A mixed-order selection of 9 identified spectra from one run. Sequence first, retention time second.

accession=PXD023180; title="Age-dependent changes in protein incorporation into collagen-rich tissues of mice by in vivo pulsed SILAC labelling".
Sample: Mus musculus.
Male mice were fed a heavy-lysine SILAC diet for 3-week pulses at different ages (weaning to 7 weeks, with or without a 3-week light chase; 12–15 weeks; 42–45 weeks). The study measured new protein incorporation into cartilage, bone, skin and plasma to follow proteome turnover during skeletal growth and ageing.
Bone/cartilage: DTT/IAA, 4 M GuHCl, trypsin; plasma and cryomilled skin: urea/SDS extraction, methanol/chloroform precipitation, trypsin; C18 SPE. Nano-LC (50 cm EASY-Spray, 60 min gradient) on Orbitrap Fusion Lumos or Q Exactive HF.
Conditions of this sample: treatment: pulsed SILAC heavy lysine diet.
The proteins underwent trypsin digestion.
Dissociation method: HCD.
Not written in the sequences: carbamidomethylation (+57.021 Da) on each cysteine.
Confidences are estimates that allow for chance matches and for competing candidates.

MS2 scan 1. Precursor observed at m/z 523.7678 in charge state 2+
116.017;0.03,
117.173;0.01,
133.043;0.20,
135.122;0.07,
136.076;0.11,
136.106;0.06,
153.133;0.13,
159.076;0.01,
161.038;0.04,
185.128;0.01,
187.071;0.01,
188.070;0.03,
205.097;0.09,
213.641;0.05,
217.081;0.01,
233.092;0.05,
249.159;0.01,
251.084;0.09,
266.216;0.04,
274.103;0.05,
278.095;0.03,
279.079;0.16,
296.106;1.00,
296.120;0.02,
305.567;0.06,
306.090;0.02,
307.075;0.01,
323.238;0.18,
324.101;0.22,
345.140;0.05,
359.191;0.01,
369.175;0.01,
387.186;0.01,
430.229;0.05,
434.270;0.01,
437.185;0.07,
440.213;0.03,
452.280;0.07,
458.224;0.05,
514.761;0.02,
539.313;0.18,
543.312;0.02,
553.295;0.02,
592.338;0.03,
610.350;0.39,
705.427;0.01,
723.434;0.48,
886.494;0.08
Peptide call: CYLASEGLK(+6.02)
Posterior probability: 0.99
Other contenders: none close
Peak labels: 133.043: a1; 135.122: y1-H2O; 136.076: immonium Y; 136.106: y1-NH3; 153.133: y1; 159.076: int. AS; 185.128: int. LA; 187.071: int. EG; 217.081: int. SE; 266.216: y2; 274.103: int. SEG; 296.106: a2; 306.090: b2-H2O; 323.238: y3; 324.101: b2; 345.140: int. ASEG; 387.186: int. SEGL; 434.270: y4-H2O; 437.185: b3; 452.280: y4; 514.761: p-H2O++; 539.313: y5; 592.338: y6-H2O; 610.350: y6; 705.427: y7-H2O; 723.434: y7; 886.494: y8
Eluted at 33.4 min

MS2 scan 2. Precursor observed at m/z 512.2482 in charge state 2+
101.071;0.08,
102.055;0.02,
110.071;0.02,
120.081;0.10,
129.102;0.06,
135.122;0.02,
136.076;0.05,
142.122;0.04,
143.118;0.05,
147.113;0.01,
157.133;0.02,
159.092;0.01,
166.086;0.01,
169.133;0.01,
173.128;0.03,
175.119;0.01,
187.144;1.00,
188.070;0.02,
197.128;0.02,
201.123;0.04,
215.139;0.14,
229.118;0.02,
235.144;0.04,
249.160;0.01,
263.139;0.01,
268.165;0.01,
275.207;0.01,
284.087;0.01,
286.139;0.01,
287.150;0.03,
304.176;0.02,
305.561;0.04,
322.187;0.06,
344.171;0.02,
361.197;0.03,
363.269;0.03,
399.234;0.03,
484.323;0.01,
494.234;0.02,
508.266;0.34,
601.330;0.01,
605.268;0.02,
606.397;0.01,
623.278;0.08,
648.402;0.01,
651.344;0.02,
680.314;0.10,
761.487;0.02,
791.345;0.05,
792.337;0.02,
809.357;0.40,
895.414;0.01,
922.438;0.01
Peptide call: TIEGDFRW
Posterior probability: 0.99
Other contenders: none close
Peak labels: 102.055: immonium E; 120.081: immonium F; 159.092: immonium W; 187.144: a2; 197.128: b2-H2O; 215.139: b2; 304.176: int. FR; 344.171: y2-NH3; 361.197: y2; 508.266: y3; 680.314: y5; 791.345: y6-H2O; 792.337: y6-NH3; 809.357: y6; 922.438: y7
Eluted at 47.6 min

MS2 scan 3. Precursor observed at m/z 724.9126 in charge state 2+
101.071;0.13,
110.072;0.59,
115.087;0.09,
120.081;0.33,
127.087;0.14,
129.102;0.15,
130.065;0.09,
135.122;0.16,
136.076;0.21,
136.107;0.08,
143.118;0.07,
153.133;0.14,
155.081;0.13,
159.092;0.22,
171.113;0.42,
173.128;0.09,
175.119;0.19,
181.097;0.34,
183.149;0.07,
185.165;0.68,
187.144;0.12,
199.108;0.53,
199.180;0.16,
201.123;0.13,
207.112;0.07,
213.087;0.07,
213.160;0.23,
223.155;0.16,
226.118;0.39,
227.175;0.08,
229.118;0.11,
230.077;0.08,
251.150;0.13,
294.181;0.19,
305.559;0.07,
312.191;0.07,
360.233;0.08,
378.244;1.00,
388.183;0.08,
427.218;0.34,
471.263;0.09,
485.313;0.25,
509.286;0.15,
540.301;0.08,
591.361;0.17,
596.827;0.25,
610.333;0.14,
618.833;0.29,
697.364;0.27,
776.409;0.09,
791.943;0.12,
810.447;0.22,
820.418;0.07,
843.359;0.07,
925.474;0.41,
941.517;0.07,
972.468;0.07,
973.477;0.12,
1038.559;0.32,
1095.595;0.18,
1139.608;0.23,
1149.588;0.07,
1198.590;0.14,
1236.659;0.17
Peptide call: VLPTIDLSTMPQK(+6.02)
Posterior probability: 0.99
Other contenders: none close
Peak labels: 101.071: immonium Q; 135.122: y1-H2O; 136.107: y1-NH3; 153.133: y1; 185.165: a2; 213.160: b2; 294.181: int. LPT-H2O; 312.191: int. LPT; 360.233: y3-H2O; 378.244: y3; 427.218: int. PTID; 509.286: y4; 540.301: int. PTIDL; 610.333: y5; 618.833: y11++; 697.364: y6; 810.447: y7; 925.474: y8; 1038.559: y9; 1139.608: y10; 1236.659: y11
Eluted at 50.6 min

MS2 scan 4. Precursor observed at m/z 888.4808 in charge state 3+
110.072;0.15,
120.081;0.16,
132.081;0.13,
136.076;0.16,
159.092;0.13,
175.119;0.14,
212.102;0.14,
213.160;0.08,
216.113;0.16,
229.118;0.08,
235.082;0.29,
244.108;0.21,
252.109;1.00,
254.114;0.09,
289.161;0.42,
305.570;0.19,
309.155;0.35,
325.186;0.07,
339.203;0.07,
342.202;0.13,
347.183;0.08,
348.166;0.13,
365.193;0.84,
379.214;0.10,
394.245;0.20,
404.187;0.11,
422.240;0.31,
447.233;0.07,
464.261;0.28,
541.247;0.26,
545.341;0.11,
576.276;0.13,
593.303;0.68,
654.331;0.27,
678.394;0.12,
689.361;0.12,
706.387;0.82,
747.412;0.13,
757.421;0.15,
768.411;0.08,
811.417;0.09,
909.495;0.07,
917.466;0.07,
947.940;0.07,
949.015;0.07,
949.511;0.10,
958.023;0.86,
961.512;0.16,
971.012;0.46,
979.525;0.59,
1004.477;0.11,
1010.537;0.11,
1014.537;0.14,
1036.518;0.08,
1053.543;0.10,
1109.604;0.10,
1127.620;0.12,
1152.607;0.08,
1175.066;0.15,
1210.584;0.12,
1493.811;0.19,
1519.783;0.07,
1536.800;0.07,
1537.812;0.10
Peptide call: NHLVEIPPNLPSSLVELR(+0.98)IHDNR
Posterior probability: 0.90
Other contenders: none close
Peak labels: 110.072: immonium H; 175.119: y1; 212.102: int. PN; 213.160: int. LV; 229.118: int. VE; 235.082: b2-NH3; 252.109: b2; 289.161: y2; 309.155: int. PPN; 325.186: int. PNL; 342.202: int. LVE; 347.183: b3-H2O; 348.166: b3-NH3; 365.193: b3; 404.187: y3; 422.240: int. IPPN; 447.233: b4-NH3; 464.261: b4; 541.247: y4; 576.276: b5-NH3; 593.303: b5; 654.331: y5; 678.394: a6; 689.361: b6-NH3; 706.387: b6; 747.412: b14-H2O++; 811.417: y6; 971.012: y17-NH3++; 979.525: y17++; 1014.537: b9; 1036.518: y8-NH3; 1053.543: y8; 1109.604: b10-H2O; 1127.620: b10; 1152.607: y9; 1493.811: b14-H2O; 1519.783: y13-NH3; 1536.800: y13; 1537.812: y13 isotope
Eluted at 53.6 min

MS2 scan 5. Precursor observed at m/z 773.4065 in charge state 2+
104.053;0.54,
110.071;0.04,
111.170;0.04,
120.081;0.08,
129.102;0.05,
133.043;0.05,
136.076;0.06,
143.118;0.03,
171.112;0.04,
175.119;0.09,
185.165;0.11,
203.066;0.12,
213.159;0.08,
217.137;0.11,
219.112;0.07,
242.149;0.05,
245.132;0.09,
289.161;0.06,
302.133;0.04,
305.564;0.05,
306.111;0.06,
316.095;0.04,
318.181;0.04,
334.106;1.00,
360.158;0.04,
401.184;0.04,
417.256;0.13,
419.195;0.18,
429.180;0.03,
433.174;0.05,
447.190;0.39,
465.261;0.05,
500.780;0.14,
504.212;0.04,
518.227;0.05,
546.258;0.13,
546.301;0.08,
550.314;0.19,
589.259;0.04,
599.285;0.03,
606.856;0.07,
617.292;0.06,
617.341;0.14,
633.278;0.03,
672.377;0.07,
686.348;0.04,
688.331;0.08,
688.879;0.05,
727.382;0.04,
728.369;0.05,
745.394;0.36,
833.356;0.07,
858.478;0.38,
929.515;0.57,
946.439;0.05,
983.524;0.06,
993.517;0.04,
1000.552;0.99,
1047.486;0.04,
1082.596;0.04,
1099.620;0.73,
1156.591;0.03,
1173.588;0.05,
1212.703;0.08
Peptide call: SDMIVAAIQAEKNR
Posterior probability: 0.99
Other contenders: none close
Peak labels: 104.053: immonium M; 143.118: int. VA-CO; 171.112: int. VA; 175.119: y1; 185.165: int. IV-CO; 203.066: b2; 213.159: int. IV; 217.137: int. MI-CO; 242.149: int. IQ; 245.132: int. MI; 289.161: y2; 306.111: a3; 316.095: b3-H2O; 334.106: b3; 360.158: int. DMI; 417.256: y3; 419.195: a4; 429.180: b4-H2O; 447.190: b4; 465.261: y8++; 500.780: y9++; 546.258: b5; 546.301: y4; 550.314: y10++; 599.285: b6-H2O; 606.856: y11++; 617.292: b6; 617.341: y5; 672.377: y12++; 686.348: b13++; 688.331: b7; 727.382: y6-H2O; 728.369: y6-NH3; 745.394: y6; 858.478: y7; 929.515: y8; 983.524: y9-NH3; 1000.552: y9; 1082.596: y10-NH3; 1099.620: y10; 1212.703: y11
Eluted at 41.5 min

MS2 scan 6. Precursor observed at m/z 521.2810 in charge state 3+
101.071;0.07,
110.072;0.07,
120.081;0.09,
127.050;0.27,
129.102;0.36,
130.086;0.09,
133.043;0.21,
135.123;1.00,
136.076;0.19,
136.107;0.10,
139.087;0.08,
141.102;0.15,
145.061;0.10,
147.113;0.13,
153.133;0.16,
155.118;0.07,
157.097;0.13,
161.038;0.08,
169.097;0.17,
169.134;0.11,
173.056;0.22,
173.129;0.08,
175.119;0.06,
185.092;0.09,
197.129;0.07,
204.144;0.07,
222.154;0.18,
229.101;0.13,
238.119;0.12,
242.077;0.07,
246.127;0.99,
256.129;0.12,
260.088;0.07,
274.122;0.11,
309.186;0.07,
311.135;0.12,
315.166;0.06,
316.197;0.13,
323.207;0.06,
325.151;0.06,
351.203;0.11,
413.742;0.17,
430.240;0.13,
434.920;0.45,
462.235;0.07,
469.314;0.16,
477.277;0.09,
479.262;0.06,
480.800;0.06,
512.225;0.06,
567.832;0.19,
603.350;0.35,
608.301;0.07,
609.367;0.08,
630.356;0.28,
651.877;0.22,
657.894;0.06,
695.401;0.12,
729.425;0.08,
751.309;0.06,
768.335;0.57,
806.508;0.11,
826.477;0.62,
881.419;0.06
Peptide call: GDSPASSK(+6.02)PVSINYK(+6.02)
Posterior probability: 0.99
Other contenders: none close
Peak labels: 135.123: y1-H2O; 136.076: immonium Y; 136.107: y1-NH3; 145.061: a2; 153.133: y1; 173.056: b2; 238.119: int. SPA-H2O; 242.077: b3-H2O; 256.129: int. SPA; 260.088: b3; 309.186: int. SSK(+6.02); 315.166: int. SIN; 316.197: y2; 413.742: y7++; 430.240: y3; 434.920: y12+++; 477.277: int. PASSK(+6.02); 480.800: y8++; 567.832: y10++; 603.350: y11++; 630.356: y5; 651.877: y12++; 729.425: y6; 826.477: y7
Eluted at 28.3 min

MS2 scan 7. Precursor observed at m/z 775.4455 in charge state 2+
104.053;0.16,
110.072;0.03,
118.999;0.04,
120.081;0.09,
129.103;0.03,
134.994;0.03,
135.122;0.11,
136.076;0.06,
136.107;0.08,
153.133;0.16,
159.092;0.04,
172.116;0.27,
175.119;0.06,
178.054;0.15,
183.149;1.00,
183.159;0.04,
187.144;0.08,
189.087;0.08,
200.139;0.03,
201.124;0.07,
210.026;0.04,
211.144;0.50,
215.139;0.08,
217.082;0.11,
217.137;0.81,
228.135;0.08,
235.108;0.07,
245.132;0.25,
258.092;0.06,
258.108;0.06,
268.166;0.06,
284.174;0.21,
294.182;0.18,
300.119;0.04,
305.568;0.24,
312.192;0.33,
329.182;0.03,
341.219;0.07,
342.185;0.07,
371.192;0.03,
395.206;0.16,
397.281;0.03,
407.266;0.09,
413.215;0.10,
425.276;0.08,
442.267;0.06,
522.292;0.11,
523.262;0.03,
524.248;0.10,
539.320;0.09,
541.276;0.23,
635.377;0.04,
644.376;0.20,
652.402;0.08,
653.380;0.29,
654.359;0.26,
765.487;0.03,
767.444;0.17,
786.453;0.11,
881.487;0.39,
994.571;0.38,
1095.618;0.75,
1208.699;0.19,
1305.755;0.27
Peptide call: MLPLTLNLLQEMK(+6.02)
Posterior probability: 0.99
Other contenders: none close
Peak labels: 104.053: immonium M; 135.122: y1-H2O; 136.107: y1-NH3; 153.133: y1; 183.149: int. LP-CO; 187.144: int. LT-CO; 200.139: int. LN-CO; 211.144: int. LP; 215.139: int. LT; 217.137: a2; 228.135: int. LN; 245.132: b2; 258.108: int. QE; 284.174: y2; 294.182: int. PLT-H2O; 312.192: int. PLT; 329.182: int. TLN; 341.219: int. LNL; 342.185: b3; 371.192: int. LQE; 395.206: y3-H2O; 413.215: y3; 425.276: int. LPLT; 442.267: int. LTLN; 523.262: y4-H2O; 524.248: y4-NH3; 539.320: int. PLTLN; 541.276: y4; 644.376: y11-H2O++; 652.402: int. PLTLNL; 653.380: y11++; 654.359: y5; 767.444: y6; 881.487: y7; 994.571: y8; 1095.618: y9; 1208.699: y10; 1305.755: y11
Eluted at 66.5 min

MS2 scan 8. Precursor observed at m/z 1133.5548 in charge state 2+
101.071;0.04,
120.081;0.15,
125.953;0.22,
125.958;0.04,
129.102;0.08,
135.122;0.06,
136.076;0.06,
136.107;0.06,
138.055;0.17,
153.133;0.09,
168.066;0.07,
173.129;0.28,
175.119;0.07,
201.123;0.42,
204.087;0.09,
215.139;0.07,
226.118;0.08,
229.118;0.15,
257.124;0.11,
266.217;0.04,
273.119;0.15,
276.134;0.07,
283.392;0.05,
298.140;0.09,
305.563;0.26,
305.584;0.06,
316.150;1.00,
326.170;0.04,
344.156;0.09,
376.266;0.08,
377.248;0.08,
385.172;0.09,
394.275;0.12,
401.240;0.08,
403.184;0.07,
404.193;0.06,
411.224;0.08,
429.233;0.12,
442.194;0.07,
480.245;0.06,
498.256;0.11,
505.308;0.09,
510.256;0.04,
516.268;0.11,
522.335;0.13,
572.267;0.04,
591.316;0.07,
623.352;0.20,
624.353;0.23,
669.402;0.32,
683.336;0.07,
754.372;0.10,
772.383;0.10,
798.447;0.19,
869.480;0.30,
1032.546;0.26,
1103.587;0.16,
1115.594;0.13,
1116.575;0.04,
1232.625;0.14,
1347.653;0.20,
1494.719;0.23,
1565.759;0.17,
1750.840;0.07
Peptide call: SLDLSGQAFDEAYAEFQQLK(+6.02)
Posterior probability: 0.99
Other contenders: none close
Peak labels: 101.071: immonium Q; 120.081: immonium F; 135.122: y1-H2O; 136.076: immonium Y; 136.107: y1-NH3; 153.133: y1; 173.129: a2; 201.123: b2; 229.118: int. LD; 257.124: int. QQ; 266.217: y2; 273.119: int. SGQ; 276.134: int. FQ; 298.140: b3-H2O; 316.150: b3; 344.156: int. SGQA; 376.266: y3-H2O; 377.248: y3-NH3; 394.275: y3; 401.240: a4; 404.193: int. FQQ; 411.224: b4-H2O; 429.233: b4; 498.256: b5-H2O; 505.308: y4-NH3; 516.268: b5; 522.335: y4; 669.402: y5; 683.336: b7-H2O; 754.372: b8-H2O; 772.383: b8; 798.447: y6; 869.480: y7; 1032.546: y8; 1103.587: y9; 1232.625: y10; 1347.653: y11; 1494.719: y12; 1565.759: y13; 1750.840: y15
Eluted at 69.9 min

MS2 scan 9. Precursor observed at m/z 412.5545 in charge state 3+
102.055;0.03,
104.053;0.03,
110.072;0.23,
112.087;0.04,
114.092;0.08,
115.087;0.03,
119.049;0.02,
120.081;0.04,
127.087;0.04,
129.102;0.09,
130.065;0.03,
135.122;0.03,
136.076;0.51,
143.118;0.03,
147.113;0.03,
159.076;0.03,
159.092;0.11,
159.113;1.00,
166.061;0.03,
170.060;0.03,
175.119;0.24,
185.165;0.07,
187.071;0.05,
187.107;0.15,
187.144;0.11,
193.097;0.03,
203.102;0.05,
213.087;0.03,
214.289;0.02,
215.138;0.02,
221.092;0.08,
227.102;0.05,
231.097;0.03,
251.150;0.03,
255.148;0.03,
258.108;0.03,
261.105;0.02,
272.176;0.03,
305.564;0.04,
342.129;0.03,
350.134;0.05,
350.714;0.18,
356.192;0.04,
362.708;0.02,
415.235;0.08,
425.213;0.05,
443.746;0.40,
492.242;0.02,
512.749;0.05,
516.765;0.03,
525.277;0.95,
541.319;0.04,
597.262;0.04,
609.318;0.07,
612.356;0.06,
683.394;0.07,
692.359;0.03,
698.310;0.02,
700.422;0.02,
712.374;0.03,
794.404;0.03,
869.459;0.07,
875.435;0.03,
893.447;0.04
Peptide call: SVYGEAAQVRR
Posterior probability: 0.99
Other contenders: none close
Peak labels: 102.055: immonium E; 112.087: immonium R-NH3; 136.076: immonium Y; 159.076: int. GE-CO; 159.113: a2; 175.119: y1; 187.071: int. GE; 187.107: b2; 193.097: int. YG-CO; 221.092: int. YG; 258.108: int. GEA; 350.134: int. YGE; 350.714: y6++; 415.235: y7++; 443.746: y8++; 516.765: y9-NH3++; 525.277: y9++; 541.319: y4-NH3; 612.356: y5-NH3; 683.394: y6-NH3; 700.422: y6; 869.459: y8-NH3
Eluted at 26.3 min